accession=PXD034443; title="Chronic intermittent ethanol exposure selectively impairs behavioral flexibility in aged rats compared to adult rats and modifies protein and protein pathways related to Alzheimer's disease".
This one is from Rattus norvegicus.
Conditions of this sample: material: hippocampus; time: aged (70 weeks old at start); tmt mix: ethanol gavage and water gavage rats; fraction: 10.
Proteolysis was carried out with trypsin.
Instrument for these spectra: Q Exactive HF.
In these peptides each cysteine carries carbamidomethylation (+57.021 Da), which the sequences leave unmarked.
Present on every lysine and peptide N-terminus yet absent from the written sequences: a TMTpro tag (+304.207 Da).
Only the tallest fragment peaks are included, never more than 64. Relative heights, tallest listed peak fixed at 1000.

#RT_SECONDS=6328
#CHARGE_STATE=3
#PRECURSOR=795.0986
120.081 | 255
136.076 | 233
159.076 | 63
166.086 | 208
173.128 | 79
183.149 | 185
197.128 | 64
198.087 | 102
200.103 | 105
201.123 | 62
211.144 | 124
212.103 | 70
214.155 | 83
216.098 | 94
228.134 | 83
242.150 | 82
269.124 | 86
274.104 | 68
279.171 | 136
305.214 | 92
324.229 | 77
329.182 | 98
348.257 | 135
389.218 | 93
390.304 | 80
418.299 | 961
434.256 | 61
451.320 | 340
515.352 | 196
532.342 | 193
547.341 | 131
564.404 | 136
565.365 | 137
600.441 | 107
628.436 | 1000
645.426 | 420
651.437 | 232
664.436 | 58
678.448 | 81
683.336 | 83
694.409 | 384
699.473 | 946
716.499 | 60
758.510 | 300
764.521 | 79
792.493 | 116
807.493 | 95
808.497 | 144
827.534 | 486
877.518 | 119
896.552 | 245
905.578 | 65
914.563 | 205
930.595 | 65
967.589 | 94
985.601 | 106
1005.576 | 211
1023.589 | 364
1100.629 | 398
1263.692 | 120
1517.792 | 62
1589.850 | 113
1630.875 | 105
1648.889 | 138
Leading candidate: LPLAQSADYGTNLQTVQLF
Est. probability: 99%
Elemental formula: C102[13C]7H172N24[15N]2O33
Calculated mass: 2382.2756 Da
Matched intensity: 63%
Backbone bonds with an ion: 12 of 18
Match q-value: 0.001
Measured neutral mass: 2382.274 Da
Cleavage: one end was not made by the enzyme
Peak labels:
166.086	y1+
279.171	y2+
418.299	b1+
515.352	b2+
628.436	b3+
699.473	b4+
827.534	b5+
914.563	b6+
985.601	b7+
1100.629	b8+
1263.692	b9+
1648.889	b13+
389.218	y3-H2O+
896.552	b6-H2O+
967.589	b7-H2O+
1517.792	b12-H2O+
1630.875	b13-H2O+
390.304	a1+
600.441	a3+
159.076	SA internal
173.128	TV-CO internal
183.149	PL-CO internal
198.087	QS-H2O internal
200.103	AQ internal
201.123	TV internal
211.144	PL internal
214.155	LQ-CO internal
216.098	QS internal
228.134	NL internal
242.150	LQ internal
274.104	SAD internal
329.182	TNL internal
120.081	imm F
136.076	imm Y
305.214	whole tag